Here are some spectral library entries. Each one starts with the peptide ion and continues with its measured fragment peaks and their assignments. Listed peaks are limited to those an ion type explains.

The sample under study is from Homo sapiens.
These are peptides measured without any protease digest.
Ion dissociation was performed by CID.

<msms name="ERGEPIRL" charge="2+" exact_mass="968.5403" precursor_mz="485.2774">
<moz>268.140 269.124 271.176 286.150 343.172 410.725 419.730 420.756 454.205 472.214 498.340 682.353 684.403</moz>
<h>6 8 7 7 10 7 89 100 19 11 55 9 23</h>
<ann>"b2-H2O" "b2-NH3" "y2-NH3" "b2" "b3" "b7-H2O^2+" "b7^2+" "y7^2+" "b4-H2O" "b4" "y4" "b6" "y6"</ann>
</msms>
Confidence in the match: 0.99

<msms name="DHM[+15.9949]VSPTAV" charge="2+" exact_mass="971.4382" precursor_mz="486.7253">
<moz>387.224 419.181 428.186 499.197 586.230 784.330 855.366</moz>
<h>23 38 100 9 22 13 27</h>
<ann>"y4" "b8-H2O^2+" "b8^2+" "b4" "b5" "b7" "b8"</ann>
</msms>
Confidence in the match: 0.95